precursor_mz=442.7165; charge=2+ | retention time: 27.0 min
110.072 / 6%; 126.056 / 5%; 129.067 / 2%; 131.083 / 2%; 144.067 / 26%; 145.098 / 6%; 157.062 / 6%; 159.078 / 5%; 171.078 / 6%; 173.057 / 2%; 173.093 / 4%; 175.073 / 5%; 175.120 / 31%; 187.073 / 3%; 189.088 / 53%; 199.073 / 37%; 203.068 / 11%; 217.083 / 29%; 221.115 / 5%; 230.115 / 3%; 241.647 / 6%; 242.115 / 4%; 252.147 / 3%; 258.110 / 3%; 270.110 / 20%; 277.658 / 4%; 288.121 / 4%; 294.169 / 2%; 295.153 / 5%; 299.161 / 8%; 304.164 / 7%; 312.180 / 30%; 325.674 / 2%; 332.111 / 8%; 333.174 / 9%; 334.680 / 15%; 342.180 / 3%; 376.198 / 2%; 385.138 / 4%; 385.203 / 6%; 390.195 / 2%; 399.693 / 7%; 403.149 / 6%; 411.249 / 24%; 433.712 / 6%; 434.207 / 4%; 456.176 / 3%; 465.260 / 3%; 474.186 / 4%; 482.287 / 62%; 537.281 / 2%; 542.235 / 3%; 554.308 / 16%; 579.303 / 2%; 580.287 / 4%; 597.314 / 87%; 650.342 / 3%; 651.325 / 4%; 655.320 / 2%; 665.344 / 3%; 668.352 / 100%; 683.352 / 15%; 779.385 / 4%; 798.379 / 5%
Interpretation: DTADAVHR, almost certain
Modifications: none | Elemental formula: C35H57N13O14 | Calculated monoisotopic mass: 883.4148 Da | Mass error: +4.1 ppm | Share of listed intensity explained: 78% | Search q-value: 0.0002 | Protein: Phosphohistidine phosphatase protein (RHE_CH02330, Q2K7S6) | Position in protein: 68-75 | Protein's organism: Rhizobium etli | Order not shown by the fragments: none
Fragment matches:
110.07,imm(H)
145.10,int(TA-CO)
159.08,int(AD-CO)
173.09,int(TA)
175.12,y1
187.07,int(AD)
189.09,a2
199.07,b2-H2O
217.08,b2
241.65,y4 2+
258.11,int(ADA)
270.11,b3-H2O
288.12,b3
294.17,y2-H2O
295.15,y2-NH3
299.16,y5 2+
312.18,y2
325.67,y6-H2O 2+
334.68,y6 2+
376.20,y7-H2O 2+
385.14,b4-H2O
385.20,y7 2+
403.15,b4
411.25,y3
433.71,p-H2O 2+
434.21,p-NH3 2+
456.18,b5-H2O
465.26,y4-NH3
474.19,b5
482.29,y4
579.30,y5-H2O
580.29,y5-NH3
597.31,y5
650.34,y6-H2O
651.33,y6-NH3
668.35,y6

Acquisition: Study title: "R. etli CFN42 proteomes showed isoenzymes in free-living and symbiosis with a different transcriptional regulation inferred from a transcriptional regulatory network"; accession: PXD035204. The sample analysed here came from Rhizobium etli CFN 42. Cleaved with trypsin. Spectra were recorded on LTQ using HCD fragmentation.